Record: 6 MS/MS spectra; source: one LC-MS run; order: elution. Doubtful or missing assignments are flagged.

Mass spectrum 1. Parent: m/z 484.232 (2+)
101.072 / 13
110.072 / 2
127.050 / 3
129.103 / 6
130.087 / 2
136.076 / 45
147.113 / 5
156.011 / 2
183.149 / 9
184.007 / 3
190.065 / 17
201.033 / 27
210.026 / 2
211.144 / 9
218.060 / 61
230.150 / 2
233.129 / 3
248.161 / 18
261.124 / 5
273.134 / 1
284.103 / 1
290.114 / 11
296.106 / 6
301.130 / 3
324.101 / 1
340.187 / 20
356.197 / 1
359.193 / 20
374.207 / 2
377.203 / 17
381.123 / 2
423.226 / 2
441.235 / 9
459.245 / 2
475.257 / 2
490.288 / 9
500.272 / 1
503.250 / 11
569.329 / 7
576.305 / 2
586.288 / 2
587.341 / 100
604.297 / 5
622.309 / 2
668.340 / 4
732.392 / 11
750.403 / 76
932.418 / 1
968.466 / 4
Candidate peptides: unidentified

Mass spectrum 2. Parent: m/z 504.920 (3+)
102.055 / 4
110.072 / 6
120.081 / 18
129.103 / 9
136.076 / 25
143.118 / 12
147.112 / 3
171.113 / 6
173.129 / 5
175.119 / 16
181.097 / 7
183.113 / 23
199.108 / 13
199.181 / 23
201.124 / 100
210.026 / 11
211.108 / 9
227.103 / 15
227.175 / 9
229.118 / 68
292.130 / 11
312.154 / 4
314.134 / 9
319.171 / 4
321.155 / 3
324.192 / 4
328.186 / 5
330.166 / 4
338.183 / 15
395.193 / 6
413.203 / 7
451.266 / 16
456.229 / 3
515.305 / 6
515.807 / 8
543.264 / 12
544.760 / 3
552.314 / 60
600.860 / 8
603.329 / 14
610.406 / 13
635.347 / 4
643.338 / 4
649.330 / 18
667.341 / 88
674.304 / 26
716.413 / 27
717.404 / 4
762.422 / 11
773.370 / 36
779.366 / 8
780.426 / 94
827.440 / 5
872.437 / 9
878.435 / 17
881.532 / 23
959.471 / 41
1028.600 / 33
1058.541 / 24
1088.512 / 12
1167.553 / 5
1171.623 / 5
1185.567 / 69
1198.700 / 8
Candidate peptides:
1. DLVPESVVMSHSGR: 75%
Fragment annotation: a2 201.124 | y11 1185.567 | b2 229.118 | y9 959.471 | y7 773.370 | y6 674.304 | y1 175.119 | y10 1088.512 | y5 543.264 | int(PES) 314.134 | b2-H2O 211.108 | y8 872.437 | int(VPES) 413.203 | imm H 110.072 | y11-H2O 1167.553 | b3 328.186 | imm E 102.055 | y3 319.171 | y4 456.229 | y10^2+ 544.760

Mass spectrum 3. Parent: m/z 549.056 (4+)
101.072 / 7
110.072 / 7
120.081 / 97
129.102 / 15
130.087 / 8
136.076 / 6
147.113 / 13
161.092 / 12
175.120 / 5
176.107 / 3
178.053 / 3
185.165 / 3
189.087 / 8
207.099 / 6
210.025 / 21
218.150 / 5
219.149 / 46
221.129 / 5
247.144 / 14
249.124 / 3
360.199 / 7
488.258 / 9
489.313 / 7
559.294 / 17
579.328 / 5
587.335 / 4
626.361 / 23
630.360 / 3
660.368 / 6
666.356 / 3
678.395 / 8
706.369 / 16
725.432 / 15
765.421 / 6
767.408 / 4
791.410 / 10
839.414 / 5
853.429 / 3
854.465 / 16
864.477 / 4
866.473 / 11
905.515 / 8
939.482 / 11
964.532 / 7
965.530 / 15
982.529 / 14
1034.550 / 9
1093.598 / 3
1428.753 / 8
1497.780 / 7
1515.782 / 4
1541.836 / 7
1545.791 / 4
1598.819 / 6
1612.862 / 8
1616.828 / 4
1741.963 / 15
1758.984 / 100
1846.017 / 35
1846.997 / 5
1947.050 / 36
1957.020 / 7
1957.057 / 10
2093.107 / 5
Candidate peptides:
1. VFTSPIRPDVVQEVHSALAK: 90%
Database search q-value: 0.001 | Specificity: one end was not made by the enzyme
Fragment annotation: y16 1758.984 | imm F 120.081 | a2 219.149 | y18 1947.050 | y17 1846.017 | y6 626.361 | y8 854.465 | y1-H2O 129.102 | y7 725.432 | y16-NH3 1741.963 | y18-NH3^2+ 965.530 | y9 982.529 | b2 247.144 | y1 147.113 | int(TS-CO) 161.092 | y1-NH3 130.087 | int(PIRPDV) 678.395 | int(TS) 189.087 | imm H 110.072 | imm Q 101.072 | y2 218.150 | int(FT-CO) 221.129 | int(PIRPD) 579.328 | int(FT) 249.124

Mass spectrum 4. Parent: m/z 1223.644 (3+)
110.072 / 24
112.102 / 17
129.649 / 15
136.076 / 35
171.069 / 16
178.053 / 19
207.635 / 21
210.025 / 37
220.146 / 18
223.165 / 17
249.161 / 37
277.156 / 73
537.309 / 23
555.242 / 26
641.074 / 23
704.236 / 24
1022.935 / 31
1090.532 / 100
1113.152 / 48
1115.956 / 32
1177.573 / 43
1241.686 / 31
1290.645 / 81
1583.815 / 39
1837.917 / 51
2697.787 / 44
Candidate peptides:
1. YLVENDLAAVTSVDKVLPSLSYLSPQEEALFEK picked at isotope +1: 60%
Fragment annotation: y9 1090.532 | y11 1290.645 | b2 277.156 | y16 1837.917 | y10 1177.573 | a2 249.161 | imm Y 136.076 | int(PQEEA) 555.242

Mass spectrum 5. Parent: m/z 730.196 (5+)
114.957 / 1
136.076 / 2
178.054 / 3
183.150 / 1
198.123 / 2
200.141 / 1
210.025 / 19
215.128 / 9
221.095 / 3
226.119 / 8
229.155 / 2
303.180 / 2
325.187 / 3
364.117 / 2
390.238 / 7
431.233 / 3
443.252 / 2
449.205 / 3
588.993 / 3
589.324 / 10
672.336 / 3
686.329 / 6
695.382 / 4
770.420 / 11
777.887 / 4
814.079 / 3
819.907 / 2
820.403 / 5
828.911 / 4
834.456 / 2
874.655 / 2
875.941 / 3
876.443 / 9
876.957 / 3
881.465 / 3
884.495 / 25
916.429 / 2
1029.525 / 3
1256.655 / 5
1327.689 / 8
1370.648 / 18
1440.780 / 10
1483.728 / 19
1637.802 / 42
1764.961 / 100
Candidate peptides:
1. YAVDPHPHPVDAALATIIPQVLAGLSDPEVEVRR picked at isotope +1: 90%
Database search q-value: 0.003
Fragment annotation: y16 1764.961 | b16-H2O 1637.802 | y7 884.495 | b14 1483.728 | b13 1370.648 | y14^2+ 770.420 | y13 1440.780 | y16^3+ 13C 589.324 | b17-H2O^2+ 13C 876.443 | y12 1327.689 | int(PQ) 226.119 | y11 1256.655 | b15^2+ 777.887 | b17-H2O^2+ 875.941 | y16^3+ 588.993 | int(PQV) 325.187 | b4 449.205 | y15^2+ 834.456 | imm Y 136.076 | int(PQ-CO) 198.123

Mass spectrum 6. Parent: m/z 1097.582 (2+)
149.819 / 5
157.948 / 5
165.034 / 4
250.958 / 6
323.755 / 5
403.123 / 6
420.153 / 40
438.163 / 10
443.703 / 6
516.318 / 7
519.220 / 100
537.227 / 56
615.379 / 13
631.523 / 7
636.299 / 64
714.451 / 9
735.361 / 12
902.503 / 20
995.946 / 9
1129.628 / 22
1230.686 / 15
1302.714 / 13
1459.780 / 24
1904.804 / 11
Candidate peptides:
1. QGETVVVSAATGAVGMVVGQLAK, carrying a sodium ion in place of a proton (+21.982 Da) at an undetermined site: 40%
Fragment annotation: b5-H2O 519.220 | b6 636.299 | b5 537.227 | b4-H2O 420.153 | y16 1459.780 | y12 1129.628 | y9 902.503 | y13 1230.686 | y6 615.379 | b7 735.361 | b4 438.163 | y7 714.451 | y5 516.318

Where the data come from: Species sampled: Acanthamoeba castellanii str. Neff. Proteomic identification of cyst wall proteins of Acanthamoeba castellanii from purified mature cyst walls. Biological replicates were digested in solution or in gel with trypsin or chymotrypsin and analysed by LC-MS/MS to identify lectin families. Sample conditions: strain: Neff; material: purified mature cyst walls. The protease here was trypsin.